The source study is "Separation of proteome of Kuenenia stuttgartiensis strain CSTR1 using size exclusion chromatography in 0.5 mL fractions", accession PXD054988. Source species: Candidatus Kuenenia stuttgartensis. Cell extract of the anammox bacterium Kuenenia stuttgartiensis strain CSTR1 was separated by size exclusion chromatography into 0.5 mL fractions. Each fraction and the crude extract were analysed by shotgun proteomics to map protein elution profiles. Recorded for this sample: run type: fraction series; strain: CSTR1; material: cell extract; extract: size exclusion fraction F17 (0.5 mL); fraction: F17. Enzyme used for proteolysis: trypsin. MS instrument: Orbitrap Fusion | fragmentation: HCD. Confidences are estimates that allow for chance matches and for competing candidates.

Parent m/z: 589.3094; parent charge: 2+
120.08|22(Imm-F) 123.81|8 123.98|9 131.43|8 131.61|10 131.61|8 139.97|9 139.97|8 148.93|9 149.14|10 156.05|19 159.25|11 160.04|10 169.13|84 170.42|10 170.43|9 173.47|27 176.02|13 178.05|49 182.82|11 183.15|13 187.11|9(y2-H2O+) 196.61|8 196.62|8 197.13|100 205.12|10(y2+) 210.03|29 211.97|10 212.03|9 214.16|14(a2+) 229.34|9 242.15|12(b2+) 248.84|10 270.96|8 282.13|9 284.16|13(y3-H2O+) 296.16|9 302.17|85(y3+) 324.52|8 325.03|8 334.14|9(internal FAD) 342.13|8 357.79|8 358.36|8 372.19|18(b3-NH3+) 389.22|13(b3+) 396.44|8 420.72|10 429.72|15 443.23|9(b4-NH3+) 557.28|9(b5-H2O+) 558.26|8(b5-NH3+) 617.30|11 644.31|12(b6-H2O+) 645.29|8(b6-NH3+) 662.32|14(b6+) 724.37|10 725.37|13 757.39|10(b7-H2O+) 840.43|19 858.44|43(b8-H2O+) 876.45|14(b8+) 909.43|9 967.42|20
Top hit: QLFADSLTPVS, 99%
Modified residues: none
Monoisotopic mass: 1176.6027 Da
Explained intensity: 32%
Cleavages seen: 5 of 10
Precursor neutral mass: 1176.604 Da
Cleavage: one end was not made by the enzyme